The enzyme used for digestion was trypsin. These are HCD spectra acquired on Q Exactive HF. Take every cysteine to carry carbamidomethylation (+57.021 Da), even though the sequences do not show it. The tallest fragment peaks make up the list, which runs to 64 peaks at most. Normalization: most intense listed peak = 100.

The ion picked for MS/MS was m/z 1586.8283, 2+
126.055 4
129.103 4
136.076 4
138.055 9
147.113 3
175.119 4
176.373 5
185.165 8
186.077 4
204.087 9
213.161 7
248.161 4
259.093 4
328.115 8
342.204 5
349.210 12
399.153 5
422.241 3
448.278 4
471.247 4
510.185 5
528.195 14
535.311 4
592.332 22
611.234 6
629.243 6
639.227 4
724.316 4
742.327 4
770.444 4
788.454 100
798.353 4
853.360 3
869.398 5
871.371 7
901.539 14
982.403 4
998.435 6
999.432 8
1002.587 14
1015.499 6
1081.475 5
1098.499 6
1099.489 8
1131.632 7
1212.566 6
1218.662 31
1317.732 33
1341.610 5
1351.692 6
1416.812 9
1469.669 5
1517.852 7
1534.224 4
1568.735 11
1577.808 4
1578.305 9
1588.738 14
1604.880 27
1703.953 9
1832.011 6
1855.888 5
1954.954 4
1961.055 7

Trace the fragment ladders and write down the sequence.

With m/z 1586.8283 and charge 2+, the precursor has a neutral mass of 3171.642 Da.

We read the y series from the C-terminus, starting from water plus a proton (19.018):
y1 147.113: +128.095 = K
y2 248.161: +101.048 = T
y3 349.210: +101.049 = T
y4 448.278: +99.068 = V
y5 535.311: +87.033 = S
y6 592.332: +57.021 = G
y8 788.454: +196.122 = a mass that would fit P + V
y9 901.539: +113.085 = L/I
y10 1002.587: +101.048 = T
y11 1131.632: +129.045 = E
y12 1218.662: +87.030 = S
y13 1317.732: +99.070 = V
y14 1416.812: +99.080 = V
y15 1517.852: +101.040 = T
y16 1604.880: +87.028 = S
y17 1703.953: +99.073 = V
y18 1832.011: +128.058 = Q
y19 1961.055: +129.044 = E
Delta mass, final y ion to intact peptide (MH+): 1211.59 = residues left unassigned

b series, N-terminal residue first, counted from a proton (1.007):
b2 213.161: +212.154 = a mass that would fit L/I + V
b3 342.204: +129.043 = E
b4 471.247: +129.043 = E
b? 798.353: +327.106 = residues left unassigned
b? 869.398: +71.045 = A
b? 998.435: +129.037 = E
b? 1099.489: +101.054 = T
b? 1212.566: +113.077 = L/I
b? 1341.610: +129.044 = E
b? 1469.669: +128.059 = Q
b? 1568.735: +99.066 = V
b? 1855.888: +287.153 = a mass that would fit M + R
b? 1954.954: +99.066 = V

Reading, N- to C-terminus: [212.154 Da]EE[327.106 Da]AETLEQVSTVVSETL[196.122 Da]GSVTTK (unresolved stretches are given as masses). L stands for leucine or isoleucine, which have the same mass.

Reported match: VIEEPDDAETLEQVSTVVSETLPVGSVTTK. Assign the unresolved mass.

The gap of 212.154 is VI, calculated 212.152.
The gap of 327.106 is PDD, calculated 327.107.
The gap of 196.122 is PV, calculated 196.121.
Peptide mass: 3171.592 Da (calculated).

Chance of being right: 0.99
Fragment assignments:
- 147.113: y1
- 248.161: y2
- 349.210: y3
- 448.278: y4
- 535.311: y5
- 592.332: y6
- 788.454: y8
- 901.539: y9
- 1002.587: y10
- 1131.632: y11
- 1218.662: y12
- 1317.732: y13
- 1416.812: y14
- 1517.852: y15
- 1604.880: y16
- 1703.953: y17
- 1832.011: y18
- 1961.055: y19
- 1351.692: y26++
- 213.161: b2
- 342.204: b3
- 471.247: b4
- 798.353: b7
- 869.398: b8
- 998.435: b9
- 1099.489: b10
- 1212.566: b11
- 1341.610: b12
- 1469.669: b13
- 1568.735: b14
- 1855.888: b17
- 1954.954: b18
- 129.103: y1-H2O
- 770.444: y8-H2O
- 1081.475: b10-H2O
- 185.165: a2
- 1577.808: parent-H2O++
- 1578.305: parent-NH3++
- 259.093: internal-EE
- 328.115: internal-PDD
- 399.153: internal-PDDA
- 528.195: internal-PDDAE
- 629.243: internal-PDDAET
- 999.432: b9 isotope